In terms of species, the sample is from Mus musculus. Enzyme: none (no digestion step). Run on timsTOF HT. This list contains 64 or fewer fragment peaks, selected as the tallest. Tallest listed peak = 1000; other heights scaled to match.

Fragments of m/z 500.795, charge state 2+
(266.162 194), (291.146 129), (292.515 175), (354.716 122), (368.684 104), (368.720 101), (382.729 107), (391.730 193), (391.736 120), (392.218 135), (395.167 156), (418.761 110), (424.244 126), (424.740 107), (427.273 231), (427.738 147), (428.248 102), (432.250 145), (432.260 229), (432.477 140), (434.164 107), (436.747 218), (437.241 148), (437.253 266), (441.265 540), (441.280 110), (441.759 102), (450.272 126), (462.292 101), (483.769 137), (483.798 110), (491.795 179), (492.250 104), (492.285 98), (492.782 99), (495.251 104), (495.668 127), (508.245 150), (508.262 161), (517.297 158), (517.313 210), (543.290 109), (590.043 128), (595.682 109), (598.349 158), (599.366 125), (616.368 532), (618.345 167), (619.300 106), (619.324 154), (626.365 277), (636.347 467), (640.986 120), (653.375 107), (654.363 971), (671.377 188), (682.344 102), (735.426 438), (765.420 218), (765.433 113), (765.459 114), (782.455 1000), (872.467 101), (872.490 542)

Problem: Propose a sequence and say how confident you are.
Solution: KHTSSLKVT (confidence 0.99)

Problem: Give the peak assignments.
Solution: 735.43 (y7), 872.49 (y8 +H), 436.75 (y8 2+), 266.16 (b2 +KH), 654.36 (b6), 782.46 (b7 +K), 391.73 (b7 2+), 441.27 (b8 2+ +V), 616.37 (y6-H2O), 427.74 (y8-H2O 2+), 636.35 (b6-H2O), 765.42 (b7-NH3), 382.73 (b7-H2O 2+), 432.26 (b8-H2O 2+), 626.37 (a6), 491.80 (precursor-H2O 2+), 492.29 (precursor-NH3 2+)